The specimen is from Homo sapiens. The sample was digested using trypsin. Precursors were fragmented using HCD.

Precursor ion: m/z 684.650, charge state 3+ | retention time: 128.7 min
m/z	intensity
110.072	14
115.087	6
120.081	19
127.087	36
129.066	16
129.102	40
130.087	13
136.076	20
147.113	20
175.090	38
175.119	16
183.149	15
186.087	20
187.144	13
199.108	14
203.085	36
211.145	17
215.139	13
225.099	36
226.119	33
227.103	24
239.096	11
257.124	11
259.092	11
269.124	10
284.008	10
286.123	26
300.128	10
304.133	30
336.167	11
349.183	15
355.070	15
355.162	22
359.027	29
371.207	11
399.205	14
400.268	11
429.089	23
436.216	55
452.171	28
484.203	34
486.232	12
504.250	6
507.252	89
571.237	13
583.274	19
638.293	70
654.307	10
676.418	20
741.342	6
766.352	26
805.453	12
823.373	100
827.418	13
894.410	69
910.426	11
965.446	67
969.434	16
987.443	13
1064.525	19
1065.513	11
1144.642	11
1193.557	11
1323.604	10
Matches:
1. AMTLSPQEEVAAGQMASSSR via the M+1 peak (60%)
2. AMTLSPQ(deam)EEVAAGQMASSSR (30%)
Taxon: Homo sapiens
Fragment matches under the best match: 129.066: int(AG), 175.090: a2+, 175.119: y1+, 186.087: int(GQ), 187.144: int(TL-CO), 203.085: b2+, 215.139: int(TL), 226.119: int(PQ), 257.124: int(AGQ), 259.092: int(EE), 286.123: b3-H2O+, 304.133: b3+, 349.183: y3+, 355.162: int(PQE), 399.205: b4-H2O+, 436.216: y4+, 484.203: int(PQEE), 504.250: b5+, 507.252: y5+, 583.274: int(PQEEV), 638.293: y6+, 654.307: int(PQEEVA), 766.352: y7+, 823.373: y8+, 894.410: y9+, 965.446: y10+, 969.434: b9-H2O+, 987.443: b9+, 1064.525: y11+, 1193.557: y12+